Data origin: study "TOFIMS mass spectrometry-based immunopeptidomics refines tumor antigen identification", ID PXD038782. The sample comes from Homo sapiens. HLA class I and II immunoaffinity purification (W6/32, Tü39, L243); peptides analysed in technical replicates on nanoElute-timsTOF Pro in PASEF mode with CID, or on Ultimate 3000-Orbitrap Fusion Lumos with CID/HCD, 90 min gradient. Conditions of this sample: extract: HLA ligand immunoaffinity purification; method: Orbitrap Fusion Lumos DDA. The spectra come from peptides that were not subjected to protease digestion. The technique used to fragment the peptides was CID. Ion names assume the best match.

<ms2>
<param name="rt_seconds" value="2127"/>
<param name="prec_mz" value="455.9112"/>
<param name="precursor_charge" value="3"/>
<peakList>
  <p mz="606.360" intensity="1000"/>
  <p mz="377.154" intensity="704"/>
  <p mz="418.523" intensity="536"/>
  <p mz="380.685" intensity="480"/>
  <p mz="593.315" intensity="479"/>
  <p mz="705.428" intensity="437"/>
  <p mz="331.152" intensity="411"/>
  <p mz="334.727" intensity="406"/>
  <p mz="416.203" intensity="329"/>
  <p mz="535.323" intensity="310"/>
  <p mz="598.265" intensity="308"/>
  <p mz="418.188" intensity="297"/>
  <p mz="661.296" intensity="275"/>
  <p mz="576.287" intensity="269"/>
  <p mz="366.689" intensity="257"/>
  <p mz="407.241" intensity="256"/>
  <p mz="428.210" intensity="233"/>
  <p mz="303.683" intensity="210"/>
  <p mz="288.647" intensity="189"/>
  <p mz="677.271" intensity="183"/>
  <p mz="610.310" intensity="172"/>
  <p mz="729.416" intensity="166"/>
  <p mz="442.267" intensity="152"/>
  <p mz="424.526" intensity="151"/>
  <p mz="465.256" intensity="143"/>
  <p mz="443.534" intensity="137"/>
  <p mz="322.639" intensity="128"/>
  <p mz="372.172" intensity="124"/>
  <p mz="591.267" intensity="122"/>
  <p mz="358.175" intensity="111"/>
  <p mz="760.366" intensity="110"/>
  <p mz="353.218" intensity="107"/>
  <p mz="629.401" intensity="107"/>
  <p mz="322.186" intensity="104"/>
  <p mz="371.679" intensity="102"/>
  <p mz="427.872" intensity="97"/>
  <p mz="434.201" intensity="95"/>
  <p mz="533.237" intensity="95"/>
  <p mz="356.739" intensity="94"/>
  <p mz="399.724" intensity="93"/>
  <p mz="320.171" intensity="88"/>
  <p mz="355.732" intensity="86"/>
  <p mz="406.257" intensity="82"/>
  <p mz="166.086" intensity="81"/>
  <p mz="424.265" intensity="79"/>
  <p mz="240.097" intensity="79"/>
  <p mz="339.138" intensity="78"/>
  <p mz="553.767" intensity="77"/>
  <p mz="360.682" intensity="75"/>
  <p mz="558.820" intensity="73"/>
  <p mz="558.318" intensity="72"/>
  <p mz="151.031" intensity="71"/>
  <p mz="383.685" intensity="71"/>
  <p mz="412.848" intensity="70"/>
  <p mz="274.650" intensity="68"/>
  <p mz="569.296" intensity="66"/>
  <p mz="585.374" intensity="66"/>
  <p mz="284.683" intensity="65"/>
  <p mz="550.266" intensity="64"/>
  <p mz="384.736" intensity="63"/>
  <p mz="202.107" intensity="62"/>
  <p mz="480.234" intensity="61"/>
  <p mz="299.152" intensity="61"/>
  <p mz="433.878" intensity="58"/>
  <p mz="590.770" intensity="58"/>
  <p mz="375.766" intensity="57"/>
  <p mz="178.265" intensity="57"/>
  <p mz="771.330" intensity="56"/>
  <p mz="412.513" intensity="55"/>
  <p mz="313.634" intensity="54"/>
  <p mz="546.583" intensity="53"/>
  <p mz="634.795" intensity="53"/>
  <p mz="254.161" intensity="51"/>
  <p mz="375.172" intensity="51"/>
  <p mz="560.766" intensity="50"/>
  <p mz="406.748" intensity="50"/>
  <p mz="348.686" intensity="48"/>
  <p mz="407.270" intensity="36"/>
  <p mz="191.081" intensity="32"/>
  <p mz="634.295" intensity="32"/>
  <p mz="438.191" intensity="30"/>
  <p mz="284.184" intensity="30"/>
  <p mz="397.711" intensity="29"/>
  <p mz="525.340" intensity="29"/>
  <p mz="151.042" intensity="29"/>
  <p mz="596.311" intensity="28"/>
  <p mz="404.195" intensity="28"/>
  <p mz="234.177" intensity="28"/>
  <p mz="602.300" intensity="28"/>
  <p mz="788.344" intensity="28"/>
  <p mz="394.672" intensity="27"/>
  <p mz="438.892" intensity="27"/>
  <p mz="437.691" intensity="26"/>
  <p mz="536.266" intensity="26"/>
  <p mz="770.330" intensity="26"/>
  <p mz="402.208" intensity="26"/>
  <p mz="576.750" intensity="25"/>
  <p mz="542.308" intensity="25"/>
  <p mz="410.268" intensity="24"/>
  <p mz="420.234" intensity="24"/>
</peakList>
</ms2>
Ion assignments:
| m/z | ion |
|---|---|
| 535.323 | y4 |
| 606.360 | y5 +A |
| 303.683 | y5²⁺ |
| 705.428 | y6 +V |
| 353.218 | y6²⁺ |
| 404.195 | b3 +KQM[+15.9949] |
| 533.237 | b4 +E |
| 661.296 | b5 +Q |
| 331.152 | b5²⁺ |
| 760.366 | b6 +V |
| 380.685 | b6²⁺ |
| 416.203 | b7²⁺ +A |
| 480.234 | b8²⁺ +Q |
| 553.767 | b9²⁺ +F |
| 610.310 | b10²⁺ +L |
| 322.639 | b5-NH3²⁺ |
| 371.679 | b6-H2O²⁺ |
| 372.172 | b6-NH3²⁺ |
| 428.210 | int. EQVA |
Ranked matches: {"KQM[+15.9949]EQVAQFLK": 0.99}
Monoisotopic mass: 1364.7122 Da
Precursor error: -0.3 ppm
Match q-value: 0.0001
Source protein: Transgelin (TAGLN, Q01995)
Location: 89-99
Measured neutral mass: 1364.712 Da
Stretches of unproven order: K1-M3